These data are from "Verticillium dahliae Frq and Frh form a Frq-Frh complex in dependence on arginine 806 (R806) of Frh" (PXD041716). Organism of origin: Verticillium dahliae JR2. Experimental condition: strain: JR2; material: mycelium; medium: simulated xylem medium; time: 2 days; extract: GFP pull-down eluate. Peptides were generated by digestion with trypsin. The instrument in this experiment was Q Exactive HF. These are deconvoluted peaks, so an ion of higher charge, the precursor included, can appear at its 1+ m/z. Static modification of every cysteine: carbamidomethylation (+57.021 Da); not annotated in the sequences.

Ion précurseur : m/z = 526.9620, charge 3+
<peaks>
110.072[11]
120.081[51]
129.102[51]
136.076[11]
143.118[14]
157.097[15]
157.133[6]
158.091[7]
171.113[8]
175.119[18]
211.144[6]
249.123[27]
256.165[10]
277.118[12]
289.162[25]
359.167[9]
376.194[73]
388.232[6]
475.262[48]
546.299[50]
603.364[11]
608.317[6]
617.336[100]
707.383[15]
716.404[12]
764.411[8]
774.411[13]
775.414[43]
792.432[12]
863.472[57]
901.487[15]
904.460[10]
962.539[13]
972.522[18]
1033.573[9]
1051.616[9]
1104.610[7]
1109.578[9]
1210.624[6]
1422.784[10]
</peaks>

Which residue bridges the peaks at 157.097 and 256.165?
The spacing comes out at 99.068. That corresponds to valine (V), residue mass 99.068.

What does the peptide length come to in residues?
It has 17 residues.

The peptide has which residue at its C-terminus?
R, arginine.

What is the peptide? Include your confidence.
GVVLTHANAVAAVSGGR, confident, 99%

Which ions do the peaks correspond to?
110.072: H immonium; 129.102: a2; 143.118: internal-AV-CO; 157.097: b2; 158.091: y1-NH3; 171.113: internal-AV; 175.119: y1; 256.165: b3; 289.162: y3; 359.167: y4-NH3; 376.194: y4; 475.262: y5; 546.299: y6; 617.336: y7; 716.404: y8; 775.414: b8-NH3; 792.432: b8; 863.472: b9; 901.487: y10; 962.539: b10; 972.522: y11; 1033.573: b11; 1104.610: b12; 1109.578: y12; 1210.624: y13; 1422.784: y15

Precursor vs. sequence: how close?
The expected m/z is 526.9619, making the error +0.2 ppm.

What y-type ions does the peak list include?
y1, y3, y4, y5, y6, y7, y8, y10, y11, y12, y13 and y15.